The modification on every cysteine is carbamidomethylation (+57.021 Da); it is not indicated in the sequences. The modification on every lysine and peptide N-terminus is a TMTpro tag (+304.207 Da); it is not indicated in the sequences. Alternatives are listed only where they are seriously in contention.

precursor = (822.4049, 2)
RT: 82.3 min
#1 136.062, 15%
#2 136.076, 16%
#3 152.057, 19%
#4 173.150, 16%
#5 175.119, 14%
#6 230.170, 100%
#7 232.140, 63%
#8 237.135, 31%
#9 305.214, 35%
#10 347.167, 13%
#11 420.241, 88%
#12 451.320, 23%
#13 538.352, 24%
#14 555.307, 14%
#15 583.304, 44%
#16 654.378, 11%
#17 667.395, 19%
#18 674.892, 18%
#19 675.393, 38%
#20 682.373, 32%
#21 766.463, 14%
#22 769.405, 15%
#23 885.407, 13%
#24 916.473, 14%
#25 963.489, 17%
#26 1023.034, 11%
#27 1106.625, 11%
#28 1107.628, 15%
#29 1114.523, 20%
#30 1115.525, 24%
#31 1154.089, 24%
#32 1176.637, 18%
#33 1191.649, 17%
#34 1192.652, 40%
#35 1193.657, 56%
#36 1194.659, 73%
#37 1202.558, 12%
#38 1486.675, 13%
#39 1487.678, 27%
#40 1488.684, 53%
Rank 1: CSEGFVLAEDGR
Confidence in the match: very likely, 90%
Other possibilities: none
Modified residues: only the fixed ones
Theoretical neutral mass: 1642.7946 Da
Error: +0.4 ppm
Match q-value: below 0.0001
Protein match: Matrilin-2 (MATN2, O00339)
Protein positions: 633-644
Protein's organism: Homo sapiens
Neutral mass: 1642.795 Da
Stretches of unproven order: C1-E3, G4-F5, V6-E9
Explained peaks: 175.119 = y1, 232.140 = y2, 305.214 = intact tag, 347.167 = y3, 885.407 = b5, 963.489 = y9
Likely interfering peptide: DYVSTEDSPRLEVESK [z=3] - 451.320 = y1, 538.352 = y2, 583.304 = b2, 667.395 = y3, 682.373 = b3, 766.463 = y4, 769.405 = b4, 1114.523 = b7

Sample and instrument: Sample from Homo sapiens. The sample was digested using trypsin. Note that the data were acquired on Orbitrap Exploris 480 with HCD fragmentation.